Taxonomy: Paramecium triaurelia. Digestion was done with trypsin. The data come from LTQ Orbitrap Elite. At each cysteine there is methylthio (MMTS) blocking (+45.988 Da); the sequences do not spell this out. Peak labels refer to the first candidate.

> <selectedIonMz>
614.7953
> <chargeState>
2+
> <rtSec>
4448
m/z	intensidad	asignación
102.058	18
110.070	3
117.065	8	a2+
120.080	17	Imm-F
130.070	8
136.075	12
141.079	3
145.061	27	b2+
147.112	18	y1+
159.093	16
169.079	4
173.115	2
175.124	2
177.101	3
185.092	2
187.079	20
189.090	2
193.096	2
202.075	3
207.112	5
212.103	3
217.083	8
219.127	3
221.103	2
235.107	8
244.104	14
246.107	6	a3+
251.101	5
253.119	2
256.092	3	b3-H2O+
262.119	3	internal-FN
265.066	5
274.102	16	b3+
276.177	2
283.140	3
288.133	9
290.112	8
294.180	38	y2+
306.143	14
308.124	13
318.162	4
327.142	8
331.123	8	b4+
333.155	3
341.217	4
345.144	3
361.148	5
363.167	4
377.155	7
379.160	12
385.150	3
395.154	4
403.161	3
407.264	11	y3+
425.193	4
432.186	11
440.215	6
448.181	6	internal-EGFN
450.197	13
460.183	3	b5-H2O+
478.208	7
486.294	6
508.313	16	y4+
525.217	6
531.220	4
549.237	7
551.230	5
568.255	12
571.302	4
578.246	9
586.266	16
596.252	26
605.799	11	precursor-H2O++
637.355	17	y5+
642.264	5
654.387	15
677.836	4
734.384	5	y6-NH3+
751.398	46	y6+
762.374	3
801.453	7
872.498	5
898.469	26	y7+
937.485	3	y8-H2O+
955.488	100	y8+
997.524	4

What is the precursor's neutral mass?
Subtract 1.00728 from the m/z and multiply the result by 2: 1227.576 Da.

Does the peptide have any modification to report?
Nope.

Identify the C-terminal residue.
Lysine, symbol K.

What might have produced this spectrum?
1. SGEGFNETIFK, 99%

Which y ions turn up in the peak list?
y1, y2, y3, y4, y5, y6, y7 and y8.

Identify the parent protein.
Peptidase M16 C-terminal domain-containing protein (POCTA_138.1.T0290118, A0A8S1TS26, Paramecium octaurelia), residues 195 to 205 (not unique: other genes encoding it, 3).

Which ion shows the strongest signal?
The ion y8+ accounts for m/z 955.488: the last 8 residues (GFNETIFK), charge 1+.

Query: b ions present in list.
b2, b3 and b4.